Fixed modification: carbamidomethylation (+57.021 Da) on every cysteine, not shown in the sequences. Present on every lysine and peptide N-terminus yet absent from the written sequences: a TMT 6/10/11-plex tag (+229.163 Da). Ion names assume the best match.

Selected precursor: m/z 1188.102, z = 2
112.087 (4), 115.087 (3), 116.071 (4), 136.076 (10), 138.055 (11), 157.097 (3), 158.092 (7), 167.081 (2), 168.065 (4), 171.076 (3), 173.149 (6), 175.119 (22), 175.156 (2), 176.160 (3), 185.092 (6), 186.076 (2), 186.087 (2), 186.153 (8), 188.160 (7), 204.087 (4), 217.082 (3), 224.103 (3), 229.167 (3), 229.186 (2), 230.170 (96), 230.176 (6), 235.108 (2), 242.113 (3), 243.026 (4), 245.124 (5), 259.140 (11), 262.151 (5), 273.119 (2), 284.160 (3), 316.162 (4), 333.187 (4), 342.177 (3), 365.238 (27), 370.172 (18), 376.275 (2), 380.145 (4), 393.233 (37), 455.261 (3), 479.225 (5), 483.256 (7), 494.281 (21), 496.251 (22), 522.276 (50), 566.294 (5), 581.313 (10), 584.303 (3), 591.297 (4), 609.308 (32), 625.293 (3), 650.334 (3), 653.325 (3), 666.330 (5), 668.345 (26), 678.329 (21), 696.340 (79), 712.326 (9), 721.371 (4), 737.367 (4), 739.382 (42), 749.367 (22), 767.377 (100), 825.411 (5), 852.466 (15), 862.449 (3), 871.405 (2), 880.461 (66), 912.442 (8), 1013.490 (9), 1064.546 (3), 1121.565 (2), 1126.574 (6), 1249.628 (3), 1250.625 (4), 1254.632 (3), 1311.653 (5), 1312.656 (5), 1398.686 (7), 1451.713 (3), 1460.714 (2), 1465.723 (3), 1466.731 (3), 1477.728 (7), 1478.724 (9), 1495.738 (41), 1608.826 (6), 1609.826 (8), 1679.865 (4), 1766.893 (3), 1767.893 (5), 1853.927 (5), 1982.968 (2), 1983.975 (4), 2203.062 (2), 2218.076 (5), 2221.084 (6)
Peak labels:
ion	m/z
y1+ +R	175.119
y2+ +S	262.151
y3+ +A	333.187
y4+ +Y	496.251
y5+ +E	625.293
y6+ +S	712.326
y7+ +L	825.411
y8+ +S	912.442
y9+ +T	1013.490
y10+ +L	1126.574
y11+ +Q	1254.632
y12+ +G	1311.653
y13+ +S	1398.686
y14+ +P	1495.738
y15+ +L	1608.826
y16+ +A	1679.865
y17+ +S	1766.893
y18+ +S	1853.927
y19+ +E	1982.968
b1+ +Y	393.233
b2+ +E	522.276
b3+ +S	609.308
b4+ +S	696.340
b5+ +A	767.377
b6+ +L	880.461
b8+ +PS	1064.546
b9+ +G	1121.565
b10+ +Q	1249.628
y1-NH3+	158.092
y2-NH3+	245.124
y3-NH3+	316.162
y4-NH3+	479.225
y14-H2O+	1477.728
y14-NH3+	1478.724
b3-H2O+	591.297
b4-H2O+	678.329
b5-H2O+	749.367
b6-H2O+	862.449
a1+	365.238
a2+	494.281
a3+	581.313
a4+	668.345
a5+	739.382
a6+	852.466
internal PS-CO	157.097
internal PS-H2O	167.081
internal PS	185.092
internal GQ	186.087
internal ES	217.082
internal PSG-H2O	224.103
internal YA	235.108
internal PSG	242.113
internal SGQ	273.119
internal PSGQ	370.172
internal SEY	380.145
internal PSGQL	483.256
internal PSGQLT	584.303
Imm-R-NH3	112.087
Imm-Y	136.076
tag ion	230.170
b10+ 13C	1250.625
y12+ 13C	1312.656
y15+ 13C	1609.826
y17+ 13C	1767.893
y19+ 13C	1983.975
Candidate sequences:
#1 YESSALPSGQLTSLSEYASR (confidence 99%)
Modified residues: only the fixed ones
Molecular formula: C100[13C]4H164N25[15N]O37
Backbone bonds with an ion: 19 of 19
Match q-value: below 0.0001
Protein: Heat shock protein 75 kDa, mitochondrial (TRAP1, Q12931)
Location: 470-489
Taxon: Homo sapiens

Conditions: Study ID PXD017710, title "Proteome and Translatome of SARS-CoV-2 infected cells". Biological source: Homo sapiens. The proteins underwent trypsin digestion. Instrument and fragmentation method: Q Exactive HF, HCD.